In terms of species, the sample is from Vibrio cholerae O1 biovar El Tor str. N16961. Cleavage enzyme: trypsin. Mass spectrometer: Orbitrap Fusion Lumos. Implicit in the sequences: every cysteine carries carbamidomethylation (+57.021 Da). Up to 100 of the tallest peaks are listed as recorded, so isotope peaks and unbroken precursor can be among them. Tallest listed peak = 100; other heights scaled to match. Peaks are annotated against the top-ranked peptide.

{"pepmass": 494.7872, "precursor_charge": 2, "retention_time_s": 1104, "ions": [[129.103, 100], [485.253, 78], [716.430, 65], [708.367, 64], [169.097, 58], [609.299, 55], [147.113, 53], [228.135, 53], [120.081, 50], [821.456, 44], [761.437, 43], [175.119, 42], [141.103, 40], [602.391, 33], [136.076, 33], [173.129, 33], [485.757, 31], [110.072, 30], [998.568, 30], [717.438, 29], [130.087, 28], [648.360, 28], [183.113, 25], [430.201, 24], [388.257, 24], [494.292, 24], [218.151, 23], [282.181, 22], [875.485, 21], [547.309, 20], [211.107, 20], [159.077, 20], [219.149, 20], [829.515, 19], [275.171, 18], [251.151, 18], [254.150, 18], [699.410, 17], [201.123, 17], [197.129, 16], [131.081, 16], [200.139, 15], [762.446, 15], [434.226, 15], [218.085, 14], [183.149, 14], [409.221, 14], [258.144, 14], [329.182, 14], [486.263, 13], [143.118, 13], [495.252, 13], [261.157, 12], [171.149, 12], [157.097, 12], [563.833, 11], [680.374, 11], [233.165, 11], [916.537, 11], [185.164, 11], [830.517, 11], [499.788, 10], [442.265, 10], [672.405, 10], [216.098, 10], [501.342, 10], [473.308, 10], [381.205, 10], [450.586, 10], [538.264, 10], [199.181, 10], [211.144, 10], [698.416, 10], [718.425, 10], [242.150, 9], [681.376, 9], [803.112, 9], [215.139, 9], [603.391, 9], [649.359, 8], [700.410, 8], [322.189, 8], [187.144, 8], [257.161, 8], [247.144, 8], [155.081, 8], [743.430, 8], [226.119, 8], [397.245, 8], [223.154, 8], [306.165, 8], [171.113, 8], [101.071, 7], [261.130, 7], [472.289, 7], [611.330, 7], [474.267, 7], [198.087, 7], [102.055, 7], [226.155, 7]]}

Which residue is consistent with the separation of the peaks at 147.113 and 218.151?
That is a gap of 71.038, so it matches alanine (A) (residue mass 71.037).

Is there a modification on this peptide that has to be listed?
No modifications to list.

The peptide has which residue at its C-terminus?
K = lysine.

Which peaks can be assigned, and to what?
147.11 [y1 +K]; 218.15 [y2 +A]; 434.23 [y4 +SE]; 547.31 [y5 +L]; 648.36 [y6 +T]; 761.44 [y7 +L]; 875.49 [y8 +N]; 228.14 [b2 +LN]; 442.27 [b4 +LT]; 129.10 [y1-H2O]; 130.09 [y1-NH3]; 201.12 [y2-NH3]; 329.18 [y3-H2O]; 743.43 [y7-H2O]; 211.11 [b2-NH3]; 200.14 [a2]; 102.06 [E immonium]; 649.36 [y6 M+1]; 762.45 [y7 M+1]

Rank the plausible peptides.
  LNLTLSEAK (confidence 99%)

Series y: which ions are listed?
y1, y2, y4, y5, y6, y7 and y8.

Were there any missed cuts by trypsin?
None were missed.

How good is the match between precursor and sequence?
The mass error is -0.2 ppm, as the calculated m/z is 494.7873.